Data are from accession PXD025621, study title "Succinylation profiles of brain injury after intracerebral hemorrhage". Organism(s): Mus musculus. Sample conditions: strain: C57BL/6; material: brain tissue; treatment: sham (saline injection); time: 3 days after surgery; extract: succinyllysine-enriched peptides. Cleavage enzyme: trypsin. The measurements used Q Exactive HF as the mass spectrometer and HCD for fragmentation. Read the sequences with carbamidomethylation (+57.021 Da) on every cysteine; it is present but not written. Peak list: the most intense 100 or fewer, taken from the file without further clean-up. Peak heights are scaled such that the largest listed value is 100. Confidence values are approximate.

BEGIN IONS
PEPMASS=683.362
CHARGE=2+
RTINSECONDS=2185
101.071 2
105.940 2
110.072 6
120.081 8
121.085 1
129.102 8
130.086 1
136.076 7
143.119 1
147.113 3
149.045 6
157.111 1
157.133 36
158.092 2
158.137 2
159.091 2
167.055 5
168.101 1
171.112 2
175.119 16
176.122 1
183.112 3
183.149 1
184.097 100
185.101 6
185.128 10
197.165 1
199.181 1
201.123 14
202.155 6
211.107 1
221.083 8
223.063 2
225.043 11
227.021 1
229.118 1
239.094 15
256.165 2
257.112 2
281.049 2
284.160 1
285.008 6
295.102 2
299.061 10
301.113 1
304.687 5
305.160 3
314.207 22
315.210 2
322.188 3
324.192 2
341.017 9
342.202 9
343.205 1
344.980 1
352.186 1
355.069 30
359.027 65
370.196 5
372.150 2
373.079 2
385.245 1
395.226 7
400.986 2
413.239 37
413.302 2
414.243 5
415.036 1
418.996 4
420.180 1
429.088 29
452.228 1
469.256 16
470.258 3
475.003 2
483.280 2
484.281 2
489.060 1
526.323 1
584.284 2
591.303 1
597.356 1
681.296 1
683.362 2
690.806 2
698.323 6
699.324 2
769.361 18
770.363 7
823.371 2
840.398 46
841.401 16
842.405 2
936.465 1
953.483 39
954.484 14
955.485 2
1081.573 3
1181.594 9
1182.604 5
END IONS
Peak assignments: 120.081 [Imm-F] | 121.085 [Imm-F isotope] | 157.133 [a2] | 158.092 [y1-NH3] | 158.137 [a2 isotope] | 175.119 [y1] | 176.122 [y1 isotope] | 185.128 [b2] | 256.165 [LAA internal] | 301.113 [AND internal] | 305.160 [y2-NH3] | 322.188 [y2] | 372.150 [AAND internal] | 385.245 [a3] | 395.226 [b3-H2O] | 413.239 [b3] | 414.243 [b3 isotope] | 452.228 [y3-NH3] | 469.256 [y3] | 470.258 [y3 isotope] | 526.323 [b4] | 584.284 [y4] | 591.303 [y9^2] | 597.356 [b5] | 681.296 [y5-NH3] | 683.362 [parent^2] | 698.323 [y5] | 699.324 [y5 isotope] | 769.361 [y6] | 770.363 [y6 isotope] | 823.371 [y7-NH3] | 840.398 [y7] | 841.401 [y7 isotope] | 842.405 [y7 2nd isotope] | 936.465 [y8-NH3] | 953.483 [y8] | 954.484 [y8 isotope] | 955.485 [y8 2nd isotope] | 1181.594 [y9] | 1182.604 [y9 isotope]
Likeliest peptide: AIK[Succinyl]LAANDFFR (99%)
PTMs: succinylation on K3
Calculated mass: 1364.7089 Da
Share of listed intensity explained: 43%
Bonds covered: 9 of 10
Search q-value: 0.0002
Species: Mus musculus
Order taken from the database: A1-I2